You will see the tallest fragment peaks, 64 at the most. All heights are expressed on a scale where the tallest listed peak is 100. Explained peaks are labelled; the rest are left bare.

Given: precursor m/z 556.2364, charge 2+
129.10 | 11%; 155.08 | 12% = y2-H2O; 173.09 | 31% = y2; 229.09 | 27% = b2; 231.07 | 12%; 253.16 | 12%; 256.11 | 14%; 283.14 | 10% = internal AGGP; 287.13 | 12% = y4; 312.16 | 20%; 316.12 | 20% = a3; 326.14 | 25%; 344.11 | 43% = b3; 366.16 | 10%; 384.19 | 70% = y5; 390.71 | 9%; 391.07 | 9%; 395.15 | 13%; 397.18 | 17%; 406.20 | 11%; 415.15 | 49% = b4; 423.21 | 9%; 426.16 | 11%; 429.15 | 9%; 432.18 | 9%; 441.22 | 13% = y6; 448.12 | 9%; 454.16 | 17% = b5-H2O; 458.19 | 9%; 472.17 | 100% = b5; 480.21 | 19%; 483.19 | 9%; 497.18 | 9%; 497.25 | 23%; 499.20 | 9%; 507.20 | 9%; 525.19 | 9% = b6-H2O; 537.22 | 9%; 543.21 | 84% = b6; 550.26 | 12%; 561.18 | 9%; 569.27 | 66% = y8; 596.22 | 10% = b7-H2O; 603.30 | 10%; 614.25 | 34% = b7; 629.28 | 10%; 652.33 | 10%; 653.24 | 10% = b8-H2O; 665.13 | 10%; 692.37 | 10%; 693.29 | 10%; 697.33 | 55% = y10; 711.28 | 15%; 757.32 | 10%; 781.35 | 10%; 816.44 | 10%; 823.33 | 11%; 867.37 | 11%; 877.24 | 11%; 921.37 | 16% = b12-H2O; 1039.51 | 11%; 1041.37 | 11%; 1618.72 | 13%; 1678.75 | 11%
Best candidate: (ac)-ADDAGAAGGPGGPG (prob. 99%)
Modifications: acetylation on the N-terminus | Monoisotopic mass: 1110.4578 Da | Precursor mass error: +0.4 ppm | Explained intensity: 57% | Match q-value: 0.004 | Source protein: Small ribosomal subunit protein uS5 (RPS2, P15880) | Protein's organism: Homo sapiens | Measured neutral mass: 1110.458 Da

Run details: The specimen is from Homo sapiens. The sample: run type: fraction series; strain: IHW09031; material: HLA-homozygous B lymphoblastoid cells; medium: RPMI with 15% fetal bovine serum and sodium pyruvate; extract: HLA-DQ-bound peptides (SPVL3 antibody affinity eluate); fraction: RP-HPLC fraction 15. Measurement was carried out with no protease digestion. Instrument | TripleTOF 5600.